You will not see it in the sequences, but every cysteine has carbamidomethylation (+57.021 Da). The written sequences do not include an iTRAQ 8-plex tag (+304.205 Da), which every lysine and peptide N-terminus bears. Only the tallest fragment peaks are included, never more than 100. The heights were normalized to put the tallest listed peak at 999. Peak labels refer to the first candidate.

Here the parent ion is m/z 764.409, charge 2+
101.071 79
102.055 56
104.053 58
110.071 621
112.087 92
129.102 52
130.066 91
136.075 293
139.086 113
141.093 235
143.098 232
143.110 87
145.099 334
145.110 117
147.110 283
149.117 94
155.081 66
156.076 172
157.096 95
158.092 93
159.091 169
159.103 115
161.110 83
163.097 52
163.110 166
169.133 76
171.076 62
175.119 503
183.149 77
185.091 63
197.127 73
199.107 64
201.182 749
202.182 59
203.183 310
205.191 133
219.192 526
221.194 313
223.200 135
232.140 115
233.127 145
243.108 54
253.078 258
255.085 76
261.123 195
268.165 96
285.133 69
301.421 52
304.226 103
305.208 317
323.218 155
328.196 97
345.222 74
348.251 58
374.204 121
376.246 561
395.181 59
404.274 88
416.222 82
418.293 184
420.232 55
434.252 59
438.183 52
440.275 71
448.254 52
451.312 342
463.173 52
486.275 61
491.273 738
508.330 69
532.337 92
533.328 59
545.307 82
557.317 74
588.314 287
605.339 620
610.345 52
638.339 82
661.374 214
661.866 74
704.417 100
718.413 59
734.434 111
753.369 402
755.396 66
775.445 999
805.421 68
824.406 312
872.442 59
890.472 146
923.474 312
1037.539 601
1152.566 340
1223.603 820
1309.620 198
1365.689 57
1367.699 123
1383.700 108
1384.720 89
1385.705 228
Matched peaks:
175.119  y1 +R
232.140  y2 +G
345.222  y3 +L
605.339  y5 +PY
775.445  y7 +AV
890.472  y8 +D
1037.539  y9 +F
1152.566  y10 +D
376.246  b1 +A
491.273  b2 +D
638.339  b3 +F
753.369  b4 +D
824.406  b5 +A
923.474  b6 +V
158.092  y1-NH3
328.196  y3-NH3
588.314  y5-NH3
348.251  a1
610.345  a3
755.396  prec-H2O²⁺
268.165  int(AVP)
374.204  int(PYL)
112.087  imm(R-NH3)
136.075  imm(Y)
Top candidate: ADFDAVPYLGR (99%)
Calculated monoisotopic mass: 1526.8036 Da
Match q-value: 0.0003
Protein's organism: Penaeus vannamei
Precursor neutral mass: 1526.803 Da
Stretches of unproven order: P7-Y8

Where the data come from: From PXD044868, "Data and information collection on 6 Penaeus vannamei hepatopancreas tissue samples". Origin (species): Penaeus vannamei. Experimental condition: material: hepatopancreas; treatment: white spot syndrome virus infection; time: 12 h post infection. Protease for the digest: trypsin. The mass spectrometer used for acquisition was Q Exactive HF.